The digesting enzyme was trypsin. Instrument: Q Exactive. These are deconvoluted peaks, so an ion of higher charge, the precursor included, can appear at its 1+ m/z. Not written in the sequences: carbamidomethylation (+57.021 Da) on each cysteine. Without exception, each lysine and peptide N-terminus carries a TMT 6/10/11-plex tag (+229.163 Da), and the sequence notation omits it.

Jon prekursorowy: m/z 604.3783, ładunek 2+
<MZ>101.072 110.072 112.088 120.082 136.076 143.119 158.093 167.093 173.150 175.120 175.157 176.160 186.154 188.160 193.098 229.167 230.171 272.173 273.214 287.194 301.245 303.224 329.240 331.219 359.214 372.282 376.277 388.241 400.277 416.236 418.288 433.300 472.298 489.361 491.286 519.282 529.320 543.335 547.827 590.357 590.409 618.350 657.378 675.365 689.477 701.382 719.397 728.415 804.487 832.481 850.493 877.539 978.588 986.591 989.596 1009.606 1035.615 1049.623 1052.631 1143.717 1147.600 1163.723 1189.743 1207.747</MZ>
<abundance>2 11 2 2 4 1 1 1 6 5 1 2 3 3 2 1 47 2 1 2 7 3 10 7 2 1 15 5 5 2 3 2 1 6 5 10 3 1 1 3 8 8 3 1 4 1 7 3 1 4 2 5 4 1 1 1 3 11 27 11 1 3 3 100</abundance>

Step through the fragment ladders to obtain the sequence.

Neutral precursor mass: 1206.742 Da, from m/z 604.3783 at charge 2+.

For the y series, read from the C-terminus and start from water plus a proton (19.018):
y1 376.277: +357.259 = K(+229.16)
y2 489.361: +113.084 = L/I
y3 590.409: +101.048 = T
y4 689.477: +99.068 = V
y6 877.539: +188.062 = a gap that may be G + M, or S + T (this step gives no order)
MH+ - last y ion: 330.21 = T with the terminal +229.16

b series | from N-terminus | start H+ (1.007):
b1 331.219: +330.212 = T with the terminal +229.16
b2 388.241: +57.022 = G
b3 519.282: +131.041 = M
b4 618.350: +99.068 = V
b5 719.397: +101.047 = T
b6 832.481: +113.084 = L/I
Last b ion to whole peptide (MH+, less water): 357.26 = K(+229.16)

TGMVTLK, calculated mass 1206.741 Da, is the peptide that was matched. The steps do not tell L from I, so the letters chosen there are not shown by the ladders.

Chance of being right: 0.99
Interpreted peaks: whole tag = 230.171, a1 = 303.224, b1 = 331.219, y1 = 376.277, b2 = 388.241, y2 = 489.361, a3 = 491.286, b3 = 519.282, a4 = 590.357, y3 = 590.409, b4 = 618.350, y4 = 689.477, b5-H2O = 701.382, b5 = 719.397, a6 = 804.487, b6 = 832.481, y6 = 877.539, precursor = 1207.747